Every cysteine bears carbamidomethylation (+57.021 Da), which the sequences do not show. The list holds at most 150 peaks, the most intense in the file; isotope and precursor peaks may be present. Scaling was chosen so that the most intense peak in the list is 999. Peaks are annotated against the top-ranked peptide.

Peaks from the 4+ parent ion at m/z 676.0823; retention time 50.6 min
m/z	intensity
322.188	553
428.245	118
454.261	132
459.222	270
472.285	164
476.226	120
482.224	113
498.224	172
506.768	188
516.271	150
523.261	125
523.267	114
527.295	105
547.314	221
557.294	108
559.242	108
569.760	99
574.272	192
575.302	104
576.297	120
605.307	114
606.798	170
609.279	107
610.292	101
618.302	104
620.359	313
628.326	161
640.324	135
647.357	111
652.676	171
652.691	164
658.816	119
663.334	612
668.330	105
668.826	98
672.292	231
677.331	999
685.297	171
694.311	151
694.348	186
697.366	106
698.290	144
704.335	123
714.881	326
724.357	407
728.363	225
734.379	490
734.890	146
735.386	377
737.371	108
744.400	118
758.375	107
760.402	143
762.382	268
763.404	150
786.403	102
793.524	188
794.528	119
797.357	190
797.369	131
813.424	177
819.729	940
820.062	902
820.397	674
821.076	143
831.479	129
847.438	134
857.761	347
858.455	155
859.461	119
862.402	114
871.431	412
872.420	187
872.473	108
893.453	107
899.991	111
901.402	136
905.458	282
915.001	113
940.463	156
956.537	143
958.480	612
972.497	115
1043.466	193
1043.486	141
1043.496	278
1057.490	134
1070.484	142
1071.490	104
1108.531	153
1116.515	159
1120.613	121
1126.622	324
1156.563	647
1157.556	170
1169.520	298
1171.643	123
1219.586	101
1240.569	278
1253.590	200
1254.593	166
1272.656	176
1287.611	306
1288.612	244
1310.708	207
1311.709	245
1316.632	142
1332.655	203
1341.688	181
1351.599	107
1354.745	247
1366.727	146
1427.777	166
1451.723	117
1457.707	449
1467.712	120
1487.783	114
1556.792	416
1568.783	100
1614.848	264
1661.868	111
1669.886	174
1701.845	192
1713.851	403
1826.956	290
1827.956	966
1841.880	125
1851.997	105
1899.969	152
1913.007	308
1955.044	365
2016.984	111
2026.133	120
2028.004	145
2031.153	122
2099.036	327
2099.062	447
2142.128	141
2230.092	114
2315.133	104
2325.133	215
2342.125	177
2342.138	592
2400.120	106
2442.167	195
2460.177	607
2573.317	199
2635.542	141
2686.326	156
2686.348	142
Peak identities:
322.188	y2
516.271	y4
663.334	y5
734.379	y6
871.431	y7
1043.486	y9
1156.563	y10
1287.611	y11
1457.707	y13
1556.792	y14
1669.886	y15
557.294	y15^3+
1913.007	y17
2028.004	y18
2099.062	y19
762.382	y21^3+
2342.138	y22
819.729	y23^3+
2325.133	y22-NH3
735.386	y6 M+1
820.062	y23^3+ M+1
820.397	y23^3+ M+2
1157.556	y10 M+1
1288.612	y11 M+1
Possible identities:
1) MIDGGEADDKIVAVMIGDHAFGHFR (confident, 99%)
Modifications: none; Theoretical neutral mass: 2700.2788 Da; Mass error: +7.9 ppm; Matched intensity: 30%; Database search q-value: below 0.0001

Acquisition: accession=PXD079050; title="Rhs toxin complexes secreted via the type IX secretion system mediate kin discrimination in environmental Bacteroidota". This one is from Chryseobacterium nematophagum. Sample details: material: culture supernatant (secreted proteins); time: overnight culture; extract: TCA precipitation. Protease: trypsin. Mass spectrometer: timsTOF HT.